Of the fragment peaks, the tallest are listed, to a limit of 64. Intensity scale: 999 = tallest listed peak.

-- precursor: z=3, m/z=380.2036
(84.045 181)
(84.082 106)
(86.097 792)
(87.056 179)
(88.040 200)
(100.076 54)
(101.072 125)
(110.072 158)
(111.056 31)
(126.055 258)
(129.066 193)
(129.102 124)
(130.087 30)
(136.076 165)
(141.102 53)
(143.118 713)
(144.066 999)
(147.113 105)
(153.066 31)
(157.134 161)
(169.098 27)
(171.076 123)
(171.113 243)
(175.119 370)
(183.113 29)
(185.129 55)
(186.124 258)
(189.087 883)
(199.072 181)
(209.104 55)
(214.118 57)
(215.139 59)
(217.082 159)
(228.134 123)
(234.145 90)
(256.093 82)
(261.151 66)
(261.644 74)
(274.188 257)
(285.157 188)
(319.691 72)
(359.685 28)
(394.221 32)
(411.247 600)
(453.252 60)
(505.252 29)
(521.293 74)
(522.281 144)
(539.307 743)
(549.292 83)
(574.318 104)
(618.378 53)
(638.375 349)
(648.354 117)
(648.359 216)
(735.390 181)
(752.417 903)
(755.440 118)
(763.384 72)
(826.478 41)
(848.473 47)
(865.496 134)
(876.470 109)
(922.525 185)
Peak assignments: y1+ (175.12), y2+ (274.19), y3+ (411.25), y4+ (539.31), y5+ (638.38), y5++ (319.69), y6+ (752.42), y7+ (865.50), y8+ (922.53), b2+ (217.08), y3-NH3+ (394.22), y4-H2O+ (521.29), y4-NH3+ (522.28), y4-NH3++ (261.64), y6-NH3+ (735.39), y7-NH3+ (848.47), y8-NH3++ (453.25), b2-H2O+ (199.07), b3-H2O+ (256.09), a1+ (88.04), a2+ (189.09), internal GL-CO (143.12), internal GL (171.11), internal NV-CO (186.12), internal NV (214.12), internal LN (228.13), internal GLN (285.16), Q-NH3 immonium (84.05), L/I immonium (86.10), N immonium (87.06), Q immonium (101.07), H immonium (110.07)
Call: DTGLNVQHVR [very high, 99%]
Mods: none
Molecular formula: C47H79N17O16
Theoretical neutral mass: 1137.5891 Da
Share of listed intensity explained: 70%
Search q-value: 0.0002
From protein: Pyruvate carboxylase (SMACR_05967, A0A8S8ZUM7)
Protein positions: 795-804
Species: Sordaria macrospora
Neutral mass: 1137.589 Da
Order not fixed by the main ion series: D1-T2

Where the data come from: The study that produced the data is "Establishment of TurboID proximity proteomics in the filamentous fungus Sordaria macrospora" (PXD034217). Origin (species): Sordaria macrospora. Experimental condition: material: mycelium; medium: Sordaria Westergaard's medium with 50 nM biotin and 40 mg/L arginine; time: 4 days growth; treatment: biotin boost 10 µM, 30 min; extract: biotin affinity purification (Strep-Tactin). Enzyme used for proteolysis: trypsin. Mass spectrometer used: Q Exactive HF. Fragment m/z values are singly charged equivalents where a charge could be assigned, and as recorded otherwise.